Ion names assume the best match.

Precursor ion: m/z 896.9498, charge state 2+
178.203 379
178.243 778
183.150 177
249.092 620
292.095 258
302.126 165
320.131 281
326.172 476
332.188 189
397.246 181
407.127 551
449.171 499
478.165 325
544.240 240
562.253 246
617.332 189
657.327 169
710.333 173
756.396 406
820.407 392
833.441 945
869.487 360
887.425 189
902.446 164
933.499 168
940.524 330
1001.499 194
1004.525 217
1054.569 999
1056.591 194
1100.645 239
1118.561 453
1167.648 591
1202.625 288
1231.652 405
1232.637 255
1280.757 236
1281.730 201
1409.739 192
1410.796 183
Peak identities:
820.407 y7
933.499 y8
1004.525 y9
1118.561 y10
1231.652 y11
249.092 b2
320.131 b3
449.171 b4
562.253 b5
869.487 y8-CH4SO
940.524 y9-CH4SO
1054.569 y10-CH4SO
1167.648 y11-CH4SO
544.240 b5-H2O
657.327 b6-H2O
First choice: M[+15.9949]TAELINAIAIEQGM[+15.9949]R
How sure: 0.99
Theoretical neutral mass: 1791.8859 Da
Matched intensity: 44%
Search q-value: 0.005
Order taken from the database: M1-T2, A10-R16

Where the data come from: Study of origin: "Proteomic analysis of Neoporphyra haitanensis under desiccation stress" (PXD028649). This one is from Pyropia haitanensis. Sample conditions: material: thalli; treatment: hydrated (control). Digest: trypsin. Setup: Orbitrap Fusion Lumos, HCD.